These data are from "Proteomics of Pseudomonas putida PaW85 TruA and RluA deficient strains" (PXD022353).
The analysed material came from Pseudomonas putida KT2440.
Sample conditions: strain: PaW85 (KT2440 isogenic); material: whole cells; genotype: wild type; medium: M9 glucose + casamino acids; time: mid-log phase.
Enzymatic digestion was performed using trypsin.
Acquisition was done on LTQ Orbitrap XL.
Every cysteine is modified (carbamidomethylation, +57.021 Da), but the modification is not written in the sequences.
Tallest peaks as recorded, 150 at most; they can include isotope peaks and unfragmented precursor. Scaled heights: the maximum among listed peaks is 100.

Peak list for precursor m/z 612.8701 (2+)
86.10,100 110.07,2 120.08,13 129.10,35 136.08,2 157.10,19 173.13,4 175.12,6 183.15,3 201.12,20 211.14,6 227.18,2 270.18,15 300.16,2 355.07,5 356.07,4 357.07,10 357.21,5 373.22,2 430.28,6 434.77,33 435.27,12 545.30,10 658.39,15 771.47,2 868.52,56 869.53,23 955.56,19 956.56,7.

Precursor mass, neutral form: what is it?
Take the m/z, subtract 1.00728, multiply what remains by 2, and you get 1223.726 Da.

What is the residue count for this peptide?
A total of 12 residues.

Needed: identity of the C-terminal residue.
Arginine, symbol R.

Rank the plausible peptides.
- GVLSPLLDAIAR (confidence 0.99)

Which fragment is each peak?
86.10 [imm. L/I] | 129.10 [a2] | 157.10 [b2] | 173.13 [int(LS-CO)] | 175.12 [y1] | 183.15 [int(PL-CO)] | 201.12 [int(LS)] | 211.14 [int(PL)] | 227.18 [int(LL)] | 270.18 [b3] | 300.16 [int(LDA)] | 357.21 [b4] | 430.28 [y4] | 434.77 [y8^2] | 435.27 [y8^2 isotope] | 545.30 [y5] | 658.39 [y6] | 771.47 [y7] | 868.52 [y8] | 869.53 [y8 isotope] | 955.56 [y9] | 956.56 [y9 isotope]

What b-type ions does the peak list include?
b2, b3 and b4.

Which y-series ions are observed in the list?
y1, y4, y5, y6, y7, y8 and y9.

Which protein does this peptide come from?
Metallopeptidase (PP_2238, Q88KQ2), residues 481 to 492.